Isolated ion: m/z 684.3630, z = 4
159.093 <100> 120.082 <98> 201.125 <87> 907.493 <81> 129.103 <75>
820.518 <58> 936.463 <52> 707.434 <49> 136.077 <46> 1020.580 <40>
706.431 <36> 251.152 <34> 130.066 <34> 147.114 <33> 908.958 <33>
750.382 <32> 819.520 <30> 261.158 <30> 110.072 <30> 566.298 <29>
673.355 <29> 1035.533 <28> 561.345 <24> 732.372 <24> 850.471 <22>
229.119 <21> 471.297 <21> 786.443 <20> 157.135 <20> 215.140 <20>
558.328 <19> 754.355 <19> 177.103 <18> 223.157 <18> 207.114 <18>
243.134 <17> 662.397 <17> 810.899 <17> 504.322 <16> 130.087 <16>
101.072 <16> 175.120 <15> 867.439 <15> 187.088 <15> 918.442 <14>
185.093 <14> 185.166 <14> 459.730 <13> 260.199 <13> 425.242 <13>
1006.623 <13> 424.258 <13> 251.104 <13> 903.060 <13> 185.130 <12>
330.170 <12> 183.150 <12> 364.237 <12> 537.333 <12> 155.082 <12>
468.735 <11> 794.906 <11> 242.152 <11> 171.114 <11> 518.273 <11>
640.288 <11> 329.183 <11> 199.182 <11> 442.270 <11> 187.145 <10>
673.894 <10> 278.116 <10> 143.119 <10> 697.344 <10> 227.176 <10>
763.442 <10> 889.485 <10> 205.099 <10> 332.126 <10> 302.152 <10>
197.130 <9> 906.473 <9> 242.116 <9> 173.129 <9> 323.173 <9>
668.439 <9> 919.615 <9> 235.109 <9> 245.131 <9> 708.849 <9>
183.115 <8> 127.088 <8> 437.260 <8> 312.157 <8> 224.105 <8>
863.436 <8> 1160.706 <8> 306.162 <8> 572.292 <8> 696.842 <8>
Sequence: DIAEARPDITHQC[Carbamidomethyl]LLTLLDSPINK picked at isotope +1
Confidence: fairly high
Close rivals: none in contention
Elemental formula: C118H197N33O39S; Theoretical neutral mass: 2732.4167 Da; Share of listed intensity explained: 23%; Order taken from the database: D1-I2, A3-C13, T16-L17, P21-I22
Matched peaks:
101.072  Imm-Q
110.072  Imm-H
129.103  y1-H2O
130.087  y1-NH3
147.114  y1
201.125  a2
229.119  b2
261.158  y2
471.297  y4
558.328  y5
673.355  y6
754.355  b13(2+)
786.443  y7
810.899  b14(2+)
867.439  b15(2+)
908.958  b16-H2O(2+)

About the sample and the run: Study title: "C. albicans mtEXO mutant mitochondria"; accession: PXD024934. The sample was prepared from Candida albicans. Conditions of this sample: material: isolated mitochondria; extract: FASP trypsin digest. enzyme=trypsin. Run on LTQ Orbitrap Elite, fragmented with HCD.